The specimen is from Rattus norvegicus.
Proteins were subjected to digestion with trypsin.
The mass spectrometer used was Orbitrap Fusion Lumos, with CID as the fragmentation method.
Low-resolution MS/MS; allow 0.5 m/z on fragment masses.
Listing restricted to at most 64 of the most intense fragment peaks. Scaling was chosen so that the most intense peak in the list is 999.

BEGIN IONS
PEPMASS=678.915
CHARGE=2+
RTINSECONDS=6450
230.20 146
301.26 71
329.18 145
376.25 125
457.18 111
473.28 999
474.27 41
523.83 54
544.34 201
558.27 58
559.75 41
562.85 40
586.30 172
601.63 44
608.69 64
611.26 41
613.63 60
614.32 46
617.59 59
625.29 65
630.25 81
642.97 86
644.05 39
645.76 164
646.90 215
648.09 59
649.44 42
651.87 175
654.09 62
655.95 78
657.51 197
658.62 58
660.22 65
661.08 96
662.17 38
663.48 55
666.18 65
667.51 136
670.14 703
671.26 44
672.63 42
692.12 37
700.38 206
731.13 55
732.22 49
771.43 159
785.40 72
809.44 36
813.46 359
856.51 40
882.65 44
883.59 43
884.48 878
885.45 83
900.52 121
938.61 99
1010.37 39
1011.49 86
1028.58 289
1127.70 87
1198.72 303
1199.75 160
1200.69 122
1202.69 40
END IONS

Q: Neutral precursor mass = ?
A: Using (m/z − 1.00728) × 2, the mass is 1355.815 Da.

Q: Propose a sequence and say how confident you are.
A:
  (tmt)-VQENLAPK(tmt) [0.99]

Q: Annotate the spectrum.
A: 473.28: y2 | 884.48: b6 | 670.14: parent-H2O^2 | 813.46: b5 | 1028.58: y7 | 700.38: b4 | 544.34: y3 | 657.51: y4 | 586.30: b3 | 771.43: y5 | 329.18: b1 | 376.25: y1 | 900.52: y6 | 457.18: b2 | 1011.49: y7-NH3 | 885.45: b6 13C | 301.26: a1 | 658.62: y4 13C | 558.27: a3 | 882.65: y6-H2O | 474.27: y2 13C | 856.51: a6

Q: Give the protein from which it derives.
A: Isovaleryl-CoA dehydrogenase, mitochondrial (Ivd, P12007), residues 58 to 65.

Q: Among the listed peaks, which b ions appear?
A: b1, b2, b3, b4, b5 and b6.

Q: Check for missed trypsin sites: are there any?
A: No, none.

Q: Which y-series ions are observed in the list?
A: y1, y2, y3, y4, y5, y6 and y7.